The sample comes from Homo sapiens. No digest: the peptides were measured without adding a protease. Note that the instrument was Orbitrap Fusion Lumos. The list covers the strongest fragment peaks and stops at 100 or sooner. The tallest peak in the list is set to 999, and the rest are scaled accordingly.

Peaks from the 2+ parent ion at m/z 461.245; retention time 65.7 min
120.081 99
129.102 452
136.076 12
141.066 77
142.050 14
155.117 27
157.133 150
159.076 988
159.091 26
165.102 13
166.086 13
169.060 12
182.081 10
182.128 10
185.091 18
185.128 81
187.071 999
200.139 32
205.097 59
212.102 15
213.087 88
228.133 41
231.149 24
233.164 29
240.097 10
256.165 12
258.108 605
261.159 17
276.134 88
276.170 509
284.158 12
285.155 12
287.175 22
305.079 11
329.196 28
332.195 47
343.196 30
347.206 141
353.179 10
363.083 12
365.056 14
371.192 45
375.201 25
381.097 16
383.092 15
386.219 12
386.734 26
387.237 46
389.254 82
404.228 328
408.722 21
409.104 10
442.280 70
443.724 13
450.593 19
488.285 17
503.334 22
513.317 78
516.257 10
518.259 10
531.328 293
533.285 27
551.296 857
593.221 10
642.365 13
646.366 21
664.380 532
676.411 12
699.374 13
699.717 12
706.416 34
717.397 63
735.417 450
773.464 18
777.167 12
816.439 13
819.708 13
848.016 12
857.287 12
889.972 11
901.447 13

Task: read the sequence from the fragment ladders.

The 2+ precursor at m/z 461.245 corresponds to a neutral mass of 920.475 Da.

The y series is read from the C-terminus and starts from water plus a proton (19.018):
y1 205.097: +186.079 = W
y2 276.134: +71.037 = A
y3 404.228: +128.094 = K
y4 551.296: +147.068 = F
y5 664.380: +113.084 = L/I
y6 735.417: +71.037 = A
From the last y ion to the whole peptide (MH+): 186.07 = maybe W, or A + D, or E + G; order not shown

Beginning at a proton (1.007), read the b ions from the N-terminus:
b? 187.071: +186.064 = maybe W, or A + D, or E + G; order not shown
b? 258.108: +71.037 = A
b? 371.192: +113.084 = L/I
b? 518.259: +147.067 = F
b? 717.397: +199.138 = maybe A + K; order not shown
Mass difference, last b ion to MH+ minus H2O: 186.08 = W

The steps fix {186.064}ALFKAW, where a mass stands for residues that they leave open. L = Leu or Ile.

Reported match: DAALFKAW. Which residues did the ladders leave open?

186.064: DA, 186.064 by calculation
The whole peptide comes to 920.476 Da, against 920.475 measured.

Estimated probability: 0.99
Peak assignments: 120.081 imm(F), 157.133 internal AL-CO, 159.076 a2, 159.091 imm(W), 169.060 b2-H2O, 185.128 internal AL, 187.071 b2, 200.139 internal KA, 205.097 y1, 233.164 internal LF-CO, 240.097 b3-H2O, 256.165 internal AAL, 258.108 b3, 261.159 internal LF, 276.134 y2, 276.170 internal FK, 332.195 internal ALF, 343.196 a4, 347.206 internal FKA, 353.179 b4-H2O, 371.192 b4, 386.219 y3-H2O, 389.254 internal LFK, 404.228 y3, 518.259 b5, 533.285 y4-H2O, 551.296 y4, 664.380 y5, 699.374 b7-H2O, 717.397 b7, 735.417 y6